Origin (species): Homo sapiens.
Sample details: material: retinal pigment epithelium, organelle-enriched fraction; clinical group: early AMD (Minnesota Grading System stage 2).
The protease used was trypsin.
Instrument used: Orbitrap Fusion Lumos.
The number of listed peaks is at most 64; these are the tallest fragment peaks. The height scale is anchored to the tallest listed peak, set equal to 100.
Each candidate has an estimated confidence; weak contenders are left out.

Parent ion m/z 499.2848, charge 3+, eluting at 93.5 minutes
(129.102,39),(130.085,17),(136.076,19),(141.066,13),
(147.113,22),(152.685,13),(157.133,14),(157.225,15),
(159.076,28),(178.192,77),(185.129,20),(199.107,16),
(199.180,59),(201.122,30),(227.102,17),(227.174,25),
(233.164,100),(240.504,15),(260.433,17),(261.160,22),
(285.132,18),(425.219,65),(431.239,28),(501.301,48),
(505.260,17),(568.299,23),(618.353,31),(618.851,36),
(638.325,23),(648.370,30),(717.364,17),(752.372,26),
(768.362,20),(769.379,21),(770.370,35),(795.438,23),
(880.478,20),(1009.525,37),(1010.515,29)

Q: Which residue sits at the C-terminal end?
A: Lysine [K].

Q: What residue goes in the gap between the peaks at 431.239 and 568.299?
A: Gap of 137.060 observed, consistent with residue mass 137.059 for histidine (H).

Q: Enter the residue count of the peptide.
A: Its length is 12 residues.

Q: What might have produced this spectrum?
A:
1) FLLLENVVHHFK, high

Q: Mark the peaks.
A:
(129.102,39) [y1-H2O],(130.085,17) [y1-NH3],(136.076,19) [n/a],(141.066,13) [n/a],
(147.113,22) [y1],(152.685,13) [n/a],(157.133,14) [n/a],(157.225,15) [n/a],
(159.076,28) [n/a],(178.192,77) [n/a],(185.129,20) [n/a],(199.107,16) [n/a],
(199.180,59) [n/a],(201.122,30) [n/a],(227.102,17) [n/a],(227.174,25) [n/a],
(233.164,100) [a2],(240.504,15) [n/a],(260.433,17) [n/a],(261.160,22) [b2],
(285.132,18) [n/a],(425.219,65) [n/a],(431.239,28) [y3],(501.301,48) [n/a],
(505.260,17) [y8^2],(568.299,23) [y4],(618.353,31) [y10^2],(618.851,36) [y10^2+i],
(638.325,23) [n/a],(648.370,30) [n/a],(717.364,17) [n/a],(752.372,26) [n/a],
(768.362,20) [n/a],(769.379,21) [n/a],(770.370,35) [n/a],(795.438,23) [n/a],
(880.478,20) [y7],(1009.525,37) [y8],(1010.515,29) [n/a]

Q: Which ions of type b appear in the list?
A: b2.

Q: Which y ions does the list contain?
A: y1, y3, y4, y7, y8 and y10.

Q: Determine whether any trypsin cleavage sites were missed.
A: None present.

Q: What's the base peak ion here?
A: The ion a2 gives the peak at m/z 233.164; it corresponds to the first 2 residues (FL), charge 1+, minus CO.